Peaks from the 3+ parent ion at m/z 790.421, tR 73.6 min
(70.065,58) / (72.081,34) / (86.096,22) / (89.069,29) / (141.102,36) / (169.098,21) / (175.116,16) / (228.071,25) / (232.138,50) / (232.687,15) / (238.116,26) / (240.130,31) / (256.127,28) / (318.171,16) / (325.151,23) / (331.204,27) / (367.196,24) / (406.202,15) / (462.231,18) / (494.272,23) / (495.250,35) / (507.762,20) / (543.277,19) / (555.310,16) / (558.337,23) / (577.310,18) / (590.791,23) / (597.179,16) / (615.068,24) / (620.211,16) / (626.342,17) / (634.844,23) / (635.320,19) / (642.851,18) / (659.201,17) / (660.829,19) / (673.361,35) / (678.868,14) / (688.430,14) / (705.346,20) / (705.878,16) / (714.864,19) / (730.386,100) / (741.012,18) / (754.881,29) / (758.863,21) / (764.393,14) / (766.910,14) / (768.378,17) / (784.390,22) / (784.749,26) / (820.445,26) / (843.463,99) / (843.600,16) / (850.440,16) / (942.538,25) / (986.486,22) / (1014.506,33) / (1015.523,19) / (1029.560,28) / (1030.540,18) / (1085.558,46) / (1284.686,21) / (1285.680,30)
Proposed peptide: APAVDKDAFVAPSASVIGDVQVGR
Confidence: almost certain
Calculated mass: 2368.2387 Da
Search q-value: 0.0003
Neutral mass: 2368.241 Da
Annotated peaks: 70.07 is imm. P, 72.08 is imm. V, 86.10 is imm. L/I, 141.10 is a2, 169.10 is b2, 175.12 is y1, 232.14 is y2, 238.12 is internal-APS-H2O, 240.13 is b3, 256.13 is internal-APS, 331.20 is y3, 462.23 is internal-KDAF, 507.76 is b10++, 543.28 is b11++, 555.31 is internal-PSASVI, 558.34 is y5, 635.32 is b13++, 642.85 is y13++, 673.36 is y6, 705.35 is b15-H2O++, 730.39 is y7, 754.88 is b16-H2O++, 768.38 is b8, 784.75 is p-NH3+++, 820.45 is b17++, 843.46 is y8, 942.54 is y9, 1014.51 is b10, 1029.56 is y10, 1085.56 is b11, 1284.69 is y13, 1285.68 is y13 isotope

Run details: Sampled organism(s): Morus alba. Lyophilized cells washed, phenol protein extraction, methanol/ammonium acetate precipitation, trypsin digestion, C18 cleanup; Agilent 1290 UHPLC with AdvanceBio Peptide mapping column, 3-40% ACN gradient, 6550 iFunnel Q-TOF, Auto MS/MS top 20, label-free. The sample: material: suspension culture cells; extract: total protein, phenol extraction, tryptic digest. The peptides come from proteins digested with trypsin. Fragmentation was carried out by CID, with 6550 iFunnel Q-TOF LC/MS as the instrument.